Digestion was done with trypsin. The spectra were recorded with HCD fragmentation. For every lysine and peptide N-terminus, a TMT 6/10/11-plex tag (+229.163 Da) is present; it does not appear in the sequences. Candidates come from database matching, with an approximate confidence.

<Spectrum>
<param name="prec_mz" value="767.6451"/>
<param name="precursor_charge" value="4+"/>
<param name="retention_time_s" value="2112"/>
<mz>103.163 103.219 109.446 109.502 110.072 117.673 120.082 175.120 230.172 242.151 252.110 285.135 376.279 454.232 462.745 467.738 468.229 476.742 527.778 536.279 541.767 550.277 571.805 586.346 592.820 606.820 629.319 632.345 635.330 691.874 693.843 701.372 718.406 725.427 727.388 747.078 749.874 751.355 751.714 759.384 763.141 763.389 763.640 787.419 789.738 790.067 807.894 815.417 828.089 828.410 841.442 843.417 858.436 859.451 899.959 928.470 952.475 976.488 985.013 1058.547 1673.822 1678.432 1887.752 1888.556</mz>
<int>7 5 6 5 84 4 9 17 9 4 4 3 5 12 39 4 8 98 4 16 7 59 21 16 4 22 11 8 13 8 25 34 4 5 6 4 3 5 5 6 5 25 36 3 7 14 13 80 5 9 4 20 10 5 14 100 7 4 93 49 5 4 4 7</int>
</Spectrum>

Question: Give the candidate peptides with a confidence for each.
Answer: GLADDNHFIGLAIDEDRQPELTNER
Assignment confidence: 0.99
Other contenders: none

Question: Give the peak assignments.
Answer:
| m/z | ion |
|---|---|
| 110.072 | immonium H |
| 120.082 | immonium F |
| 175.120 | y1 |
| 230.172 | tag ion |
| 242.151 | internal GLA |
| 252.110 | internal NH |
| 285.135 | internal HF |
| 467.738 | b7-H2O^2 |
| 468.229 | b7-NH3^2 |
| 476.742 | b7^2 |
| 541.767 | b8-NH3^2 |
| 550.277 | b8^2 |
| 571.805 | y9^2 |
| 586.346 | b4 |
| 606.820 | b9^2 |
| 629.319 | y10^2 |
| 632.345 | y5 |
| 635.330 | b10^2 |
| 691.874 | b11^2 |
| 693.843 | y11^2 |
| 701.372 | b5 |
| 727.388 | b12^2 |
| 751.355 | y12^2 |
| 751.714 | y19^3 |
| 763.141 | p-H2O^4 |
| 763.389 | p-NH3^4 |
| 763.640 | p-NH3^4 M+1 |
| 787.419 | a6 |
| 789.738 | y20^3 |
| 790.067 | y20^3 M+1 |
| 807.894 | y13^2 |
| 815.417 | b6 |
| 841.442 | b14^2 |
| 843.417 | y14^2 |
| 858.436 | y7 |
| 899.959 | y15^2 |
| 928.470 | y16^2 |
| 952.475 | b7 |
| 985.013 | y17^2 |
| 1058.547 | y18^2 |

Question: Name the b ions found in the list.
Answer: b4, b5, b6, b7, b8, b9, b10, b11, b12 and b14.

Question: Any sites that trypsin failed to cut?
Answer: 1 found, after R17.

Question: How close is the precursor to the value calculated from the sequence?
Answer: m/z (calc) = 767.6375; error = +9.9 ppm.

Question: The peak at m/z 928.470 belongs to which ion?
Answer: m/z 928.470 is identified as y16^2, representing the last 16 residues (GLAIDEDRQPELTNER), charge 2+.